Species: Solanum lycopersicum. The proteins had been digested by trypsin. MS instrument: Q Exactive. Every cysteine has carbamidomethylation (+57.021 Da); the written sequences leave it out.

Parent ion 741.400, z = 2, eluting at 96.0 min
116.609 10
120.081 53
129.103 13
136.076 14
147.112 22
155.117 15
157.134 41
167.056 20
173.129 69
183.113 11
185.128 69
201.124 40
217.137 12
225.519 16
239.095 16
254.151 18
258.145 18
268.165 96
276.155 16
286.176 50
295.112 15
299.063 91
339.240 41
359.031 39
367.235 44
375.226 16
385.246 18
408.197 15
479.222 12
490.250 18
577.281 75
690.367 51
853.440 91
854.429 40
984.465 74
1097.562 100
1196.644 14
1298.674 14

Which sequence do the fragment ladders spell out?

The uncharged mass of the precursor at m/z 741.400 (2+) is 1480.785 Da.

Take water plus a proton (19.018) as the start and read the y series from the C-terminus:
y1 147.112: +128.094 = K
y2 276.155: +129.043 = E
y3 375.226: +99.071 = V
y4 490.250: +115.024 = D
y5 577.281: +87.031 = S
y6 690.367: +113.086 = L/I
y7 853.440: +163.073 = Y
y8 984.465: +131.025 = M
y9 1097.562: +113.097 = L/I
y10 1196.644: +99.082 = V
From the final y ion to the whole peptide (MH+): 285.15 = perhaps E + R, or V + W (order unknown)

For the b series, read from the N-terminus and start from a proton (1.007):
b2 185.128: +184.121 = perhaps A + L/I (order unknown)
b3 286.176: +101.048 = T
b4 385.246: +99.070 = V

Partial sequence: (184.121 Da)TVLMYLSDVEK. L is written for L/I.

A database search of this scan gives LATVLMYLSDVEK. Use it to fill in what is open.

LA accounts for the 184.121 gap (calc. 184.121).
Total: 1480.785 Da calculated, 1480.785 Da from the precursor.

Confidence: confident
Fragment annotation: 1097.562 y9; 268.165 b3-18; 853.440 y7; 577.281 y5; 984.465 y8; 173.129 int TV-28; 185.128 b2; 690.367 y6; 286.176 b3; 367.235 b4-18; 157.134 a2; 201.124 int TV; 147.112 y1; 258.145 y2-18; 385.246 b4; 490.250 y4; 276.155 y2; 375.226 y3; 408.197 int LMY; 295.112 int MY; 136.076 imm. Y; 1196.644 y10; 129.103 y1-18; 183.113 int TV-18